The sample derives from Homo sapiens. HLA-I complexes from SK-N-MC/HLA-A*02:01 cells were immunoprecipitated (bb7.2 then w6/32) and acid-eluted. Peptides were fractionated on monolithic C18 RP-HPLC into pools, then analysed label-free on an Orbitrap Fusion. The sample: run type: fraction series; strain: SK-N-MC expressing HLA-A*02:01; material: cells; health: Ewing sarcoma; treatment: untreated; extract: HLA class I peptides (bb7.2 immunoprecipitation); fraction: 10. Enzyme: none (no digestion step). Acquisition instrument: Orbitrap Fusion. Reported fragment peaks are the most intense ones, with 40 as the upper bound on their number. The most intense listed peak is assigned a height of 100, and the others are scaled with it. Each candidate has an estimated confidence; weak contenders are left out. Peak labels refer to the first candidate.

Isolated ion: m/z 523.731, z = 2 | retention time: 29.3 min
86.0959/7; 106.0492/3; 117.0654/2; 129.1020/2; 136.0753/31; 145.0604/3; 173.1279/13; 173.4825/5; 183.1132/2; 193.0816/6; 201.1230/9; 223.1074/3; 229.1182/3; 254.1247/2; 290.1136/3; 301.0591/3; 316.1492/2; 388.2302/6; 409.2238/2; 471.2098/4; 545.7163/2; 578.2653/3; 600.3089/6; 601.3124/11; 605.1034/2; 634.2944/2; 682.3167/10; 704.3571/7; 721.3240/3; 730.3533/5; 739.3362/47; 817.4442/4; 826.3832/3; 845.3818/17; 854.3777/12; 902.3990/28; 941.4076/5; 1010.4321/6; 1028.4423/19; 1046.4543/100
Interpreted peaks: 106.05 = y1 +S, 193.08 = y2 +S, 682.32 = y6, 739.34 = y7 +G, 902.40 = y8 +Y, 145.06 = b2 +GS, 578.27 = b6, 854.38 = b8 +FE, 941.41 = b9 +S, 471.21 = b9 2+, 721.32 = y7-H2O, 290.11 = b3-H2O, 117.07 = a2, 826.38 = a8, 1046.45 = prec, 136.08 = Imm-Y
Best match: GSYGGRFESS
Confidence in the match: 0.99
Elemental formula: C44H63N13O17; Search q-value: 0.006; Protein match: DBIRD complex subunit ZNF326 (ZNF326, Q5BKZ1); Protein's organism: Homo sapiens; Observed mass: 1045.447 Da